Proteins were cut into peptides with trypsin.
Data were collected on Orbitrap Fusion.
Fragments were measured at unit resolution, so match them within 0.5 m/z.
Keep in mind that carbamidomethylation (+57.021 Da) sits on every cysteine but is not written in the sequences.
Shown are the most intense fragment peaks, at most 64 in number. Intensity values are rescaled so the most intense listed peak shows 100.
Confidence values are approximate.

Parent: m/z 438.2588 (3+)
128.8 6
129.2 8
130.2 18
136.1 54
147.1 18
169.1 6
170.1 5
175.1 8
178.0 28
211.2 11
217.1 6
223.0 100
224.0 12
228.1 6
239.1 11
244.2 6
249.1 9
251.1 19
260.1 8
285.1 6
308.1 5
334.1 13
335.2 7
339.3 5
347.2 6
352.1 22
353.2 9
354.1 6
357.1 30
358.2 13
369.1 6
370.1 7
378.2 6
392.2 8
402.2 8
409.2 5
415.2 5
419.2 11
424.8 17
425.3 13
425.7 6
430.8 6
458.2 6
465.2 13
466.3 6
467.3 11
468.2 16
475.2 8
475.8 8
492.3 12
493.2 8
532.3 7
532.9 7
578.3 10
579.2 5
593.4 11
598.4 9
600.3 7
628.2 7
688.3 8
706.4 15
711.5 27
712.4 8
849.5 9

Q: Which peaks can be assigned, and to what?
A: imm. Y at 136.1, y1 at 147.1, a2 at 223.0, b2 at 251.1, y2 at 260.1, y3-18 at 339.3, y3 at 357.1, y7^2+ at 424.8, b4 at 465.2, y4-18 at 467.3, y4-17 at 468.2, y8^2+ at 475.2, y5 at 598.4, y6 at 711.5, y6 iso1 at 712.4

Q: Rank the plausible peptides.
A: SYLTHLIQPLK - near certain, 99%

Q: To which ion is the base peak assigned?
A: The ion a2 accounts for m/z 223.0: the first 2 residues (SY), charge 1+, minus CO.

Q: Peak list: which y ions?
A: y1, y2, y3, y5, y6, y7 and y8.